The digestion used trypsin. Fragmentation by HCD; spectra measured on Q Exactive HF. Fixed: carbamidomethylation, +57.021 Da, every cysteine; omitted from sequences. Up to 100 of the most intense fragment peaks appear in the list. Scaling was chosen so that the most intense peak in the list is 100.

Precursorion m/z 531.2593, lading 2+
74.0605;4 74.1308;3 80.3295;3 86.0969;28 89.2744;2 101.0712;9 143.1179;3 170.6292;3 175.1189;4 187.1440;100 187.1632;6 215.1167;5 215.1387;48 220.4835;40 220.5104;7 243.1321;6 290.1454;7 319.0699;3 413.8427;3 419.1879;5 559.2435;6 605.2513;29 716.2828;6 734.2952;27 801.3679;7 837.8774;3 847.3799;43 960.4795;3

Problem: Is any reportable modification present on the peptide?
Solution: Yes. What should be reported: formylation on S8.

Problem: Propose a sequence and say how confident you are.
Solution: TLLEGEES[Formyl]R (probable, 90%)

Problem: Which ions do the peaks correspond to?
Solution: a(1) (74.0605); Imm-L/I (86.0969); y(1) (175.1189); a(2) (187.1440); b(2) (215.1387); int LE (243.1321); y(2) (290.1454); y(3) (419.1879); y(5) (605.2513); y(6)-H2O (716.2828); y(6) (734.2952); y(7) (847.3799)

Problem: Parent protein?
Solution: Keratin, type II cytoskeletal 1 (KRT1, P04264, Homo sapiens), residues 484 to 492.

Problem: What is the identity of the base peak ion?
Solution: m/z 187.1440 = a(2); the first 2 residues (TL), charge 1+, minus CO.

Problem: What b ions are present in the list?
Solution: b2.